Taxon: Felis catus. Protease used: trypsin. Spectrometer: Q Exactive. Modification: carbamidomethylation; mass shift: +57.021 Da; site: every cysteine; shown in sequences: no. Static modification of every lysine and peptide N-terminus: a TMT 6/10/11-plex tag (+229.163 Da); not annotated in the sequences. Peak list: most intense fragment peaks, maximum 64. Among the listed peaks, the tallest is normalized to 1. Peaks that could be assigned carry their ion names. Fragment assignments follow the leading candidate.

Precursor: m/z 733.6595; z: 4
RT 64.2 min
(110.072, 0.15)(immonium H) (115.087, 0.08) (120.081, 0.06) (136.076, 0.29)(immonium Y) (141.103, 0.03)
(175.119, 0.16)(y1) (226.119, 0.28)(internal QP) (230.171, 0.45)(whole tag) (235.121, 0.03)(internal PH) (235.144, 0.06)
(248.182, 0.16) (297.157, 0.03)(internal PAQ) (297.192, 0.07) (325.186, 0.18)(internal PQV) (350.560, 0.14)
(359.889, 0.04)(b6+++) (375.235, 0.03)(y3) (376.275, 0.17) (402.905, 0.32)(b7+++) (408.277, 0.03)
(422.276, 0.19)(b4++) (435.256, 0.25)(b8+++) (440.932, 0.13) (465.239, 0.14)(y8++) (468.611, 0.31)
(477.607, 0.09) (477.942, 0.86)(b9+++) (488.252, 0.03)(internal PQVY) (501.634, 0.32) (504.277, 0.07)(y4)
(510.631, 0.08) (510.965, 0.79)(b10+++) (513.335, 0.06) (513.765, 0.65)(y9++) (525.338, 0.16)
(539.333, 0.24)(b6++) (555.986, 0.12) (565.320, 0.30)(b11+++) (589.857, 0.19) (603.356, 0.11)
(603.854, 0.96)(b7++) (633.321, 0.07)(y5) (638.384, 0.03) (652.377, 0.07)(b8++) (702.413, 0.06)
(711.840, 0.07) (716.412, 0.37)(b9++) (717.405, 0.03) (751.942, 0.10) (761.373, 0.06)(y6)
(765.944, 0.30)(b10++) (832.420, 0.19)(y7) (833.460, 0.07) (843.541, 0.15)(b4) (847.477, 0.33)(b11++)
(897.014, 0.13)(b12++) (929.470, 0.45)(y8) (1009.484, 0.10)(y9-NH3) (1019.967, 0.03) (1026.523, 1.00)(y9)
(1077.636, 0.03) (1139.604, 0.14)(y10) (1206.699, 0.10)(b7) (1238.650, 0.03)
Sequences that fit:
  AKGQPHEPQVYVLPPAQEELSR (99%)
Modified residues: only the fixed ones; Calculated monoisotopic mass: 2930.6020 Da; Precursor mass error: +2.4 ppm; Cleavages seen: 16 of 21; Observed mass: 2930.609 Da; Order not fixed by the main ion series: A1-Q4, P5-H6, L20-S21